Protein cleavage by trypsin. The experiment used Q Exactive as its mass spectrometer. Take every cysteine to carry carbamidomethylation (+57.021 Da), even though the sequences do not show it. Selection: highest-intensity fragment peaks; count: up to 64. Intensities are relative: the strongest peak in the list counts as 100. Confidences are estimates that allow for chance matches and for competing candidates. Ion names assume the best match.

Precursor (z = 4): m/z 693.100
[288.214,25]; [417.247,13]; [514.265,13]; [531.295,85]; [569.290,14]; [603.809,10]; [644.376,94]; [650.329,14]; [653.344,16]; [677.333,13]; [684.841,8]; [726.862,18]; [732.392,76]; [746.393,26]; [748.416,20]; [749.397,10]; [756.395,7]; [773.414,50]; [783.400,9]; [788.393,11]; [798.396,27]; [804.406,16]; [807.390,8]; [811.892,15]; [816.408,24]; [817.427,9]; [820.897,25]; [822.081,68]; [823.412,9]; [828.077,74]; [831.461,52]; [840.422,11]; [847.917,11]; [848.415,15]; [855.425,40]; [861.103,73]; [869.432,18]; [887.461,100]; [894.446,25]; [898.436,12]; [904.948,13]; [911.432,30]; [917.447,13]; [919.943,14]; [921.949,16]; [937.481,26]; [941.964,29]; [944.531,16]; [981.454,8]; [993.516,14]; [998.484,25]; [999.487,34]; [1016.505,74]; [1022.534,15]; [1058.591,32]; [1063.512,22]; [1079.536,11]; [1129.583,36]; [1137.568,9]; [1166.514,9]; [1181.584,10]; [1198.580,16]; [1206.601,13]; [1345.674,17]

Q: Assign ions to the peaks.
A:
417.25  y3
514.27  y4-NH3
531.30  y4
644.38  y5
756.40  b8-H2O
773.41  y6
804.41  y20³⁺
811.89  b15-H2O²⁺
820.90  b15²⁺
828.08  b22³⁺
861.10  y22³⁺
869.43  y7-H2O
887.46  y7
937.48  b9
941.96  b17²⁺
998.48  y16²⁺
999.49  y8-NH3
1016.51  y8
1063.51  b19²⁺
1129.58  y9
1181.58  b11
1345.67  y11

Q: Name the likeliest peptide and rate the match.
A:
  STVAASTRYPFKDSEIENELNELR - 99%

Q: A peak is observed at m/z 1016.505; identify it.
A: Ion: y8. m/z: 1016.505. Corresponds to the last 8 residues (ENELNELR), charge 1+.